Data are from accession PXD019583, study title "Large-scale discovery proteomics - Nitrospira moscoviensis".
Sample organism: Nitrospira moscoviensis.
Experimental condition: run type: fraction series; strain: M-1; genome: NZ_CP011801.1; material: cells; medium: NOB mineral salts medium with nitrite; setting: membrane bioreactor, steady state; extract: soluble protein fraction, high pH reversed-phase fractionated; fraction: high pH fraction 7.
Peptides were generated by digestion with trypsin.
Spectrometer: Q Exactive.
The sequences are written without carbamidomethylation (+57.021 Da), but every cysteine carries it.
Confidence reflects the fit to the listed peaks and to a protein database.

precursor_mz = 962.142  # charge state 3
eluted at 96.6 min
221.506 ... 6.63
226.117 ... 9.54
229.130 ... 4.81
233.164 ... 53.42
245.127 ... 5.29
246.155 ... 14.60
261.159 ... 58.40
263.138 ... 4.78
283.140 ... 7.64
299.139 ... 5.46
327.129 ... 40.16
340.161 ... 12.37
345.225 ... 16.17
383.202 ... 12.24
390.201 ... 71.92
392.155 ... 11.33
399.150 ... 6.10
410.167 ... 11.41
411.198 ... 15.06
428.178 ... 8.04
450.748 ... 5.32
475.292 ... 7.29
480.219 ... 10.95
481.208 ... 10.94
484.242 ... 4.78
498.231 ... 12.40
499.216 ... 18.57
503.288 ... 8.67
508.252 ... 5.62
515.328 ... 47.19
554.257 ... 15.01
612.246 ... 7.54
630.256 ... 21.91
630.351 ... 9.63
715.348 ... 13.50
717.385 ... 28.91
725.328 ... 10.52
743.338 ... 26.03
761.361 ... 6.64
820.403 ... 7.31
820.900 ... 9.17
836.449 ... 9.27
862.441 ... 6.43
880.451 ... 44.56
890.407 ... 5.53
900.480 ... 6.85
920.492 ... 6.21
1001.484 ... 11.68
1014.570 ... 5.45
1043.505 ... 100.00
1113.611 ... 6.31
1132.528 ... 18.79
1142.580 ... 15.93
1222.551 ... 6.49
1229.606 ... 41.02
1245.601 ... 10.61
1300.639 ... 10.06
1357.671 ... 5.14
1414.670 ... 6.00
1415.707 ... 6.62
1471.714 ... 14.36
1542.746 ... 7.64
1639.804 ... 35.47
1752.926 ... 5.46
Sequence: FIEIPGGDTAMLPAGGGASVYYSDAVVAR, secure, 99%
Modifications: none
Share of listed intensity explained: 75%
Bond coverage: 20 of 28
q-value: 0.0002
Protein: ATP-citrate lyase, beta subunit (aclB, A0A0K2G827)
Organism: Nitrospira moscoviensis
Precursor neutral mass: 2883.404 Da
Residues the ladder does not order: F1-I2, P5-A10, A25-V26, A28-R29
Fragment annotation: 226.117 -> int(PAG); 229.130 -> y2-NH3; 233.164 -> a2; 246.155 -> y2; 261.159 -> b2; 263.138 -> int(VY); 283.140 -> int(PAGG); 299.139 -> int(YY-CO); 327.129 -> int(YY); 340.161 -> int(PAGGG); 345.225 -> y3; 390.201 -> b3; 411.198 -> int(PAGGGA); 428.178 -> int(PGGDT); 475.292 -> a4; 499.216 -> int(PGGDTA); 503.288 -> b4; 515.328 -> y5; 630.351 -> y6; 717.385 -> y7; 820.403 -> y17^2; 820.900 -> y17^2+i; 862.441 -> y8-H2O; 880.451 -> y8; 1001.484 -> b10; 1043.505 -> y9; 1132.528 -> b11; 1142.580 -> y10; 1229.606 -> y11; 1245.601 -> b12; 1300.639 -> y12; 1357.671 -> y13; 1414.670 -> y14; 1471.714 -> y15; 1542.746 -> y16; 1639.804 -> y17